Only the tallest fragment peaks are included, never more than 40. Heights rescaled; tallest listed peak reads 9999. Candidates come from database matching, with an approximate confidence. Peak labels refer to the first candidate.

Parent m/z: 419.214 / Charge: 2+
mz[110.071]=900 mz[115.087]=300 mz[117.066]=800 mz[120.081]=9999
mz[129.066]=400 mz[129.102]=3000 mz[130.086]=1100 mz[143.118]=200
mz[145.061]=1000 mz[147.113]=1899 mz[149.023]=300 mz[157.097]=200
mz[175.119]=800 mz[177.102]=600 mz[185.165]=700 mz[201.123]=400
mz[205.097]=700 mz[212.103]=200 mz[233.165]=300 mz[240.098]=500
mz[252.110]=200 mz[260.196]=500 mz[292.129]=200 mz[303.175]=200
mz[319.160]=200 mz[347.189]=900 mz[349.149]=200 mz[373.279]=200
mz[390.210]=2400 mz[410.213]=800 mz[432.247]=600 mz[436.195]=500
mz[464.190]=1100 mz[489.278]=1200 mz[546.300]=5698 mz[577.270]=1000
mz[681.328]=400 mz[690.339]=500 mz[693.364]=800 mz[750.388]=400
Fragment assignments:
y1 175.119
y2 303.175
y3 390.210
y4 489.278
y5 546.300
y6 693.364
y6++ 347.189
y7 750.388
b2 145.061
b3 292.129
b4 349.149
a2 117.066
p-H2O++ 410.213
int GV-CO 129.102
int GV 157.097
int GF-CO 177.102
int GF 205.097
imm(F) 120.081
Potential peptides:
1) SGFGVSQR (confidence 0.99)
PTMs: none
Formula: C35H56N12O12
Bond coverage: 7 of 7
Source protein: Junctophilin-3 (Jph3, Q9ET77)

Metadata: This one is from Mus musculus. Recorded for this sample: material: brain. Digestion enzyme: trypsin. Instrument | Q Exactive.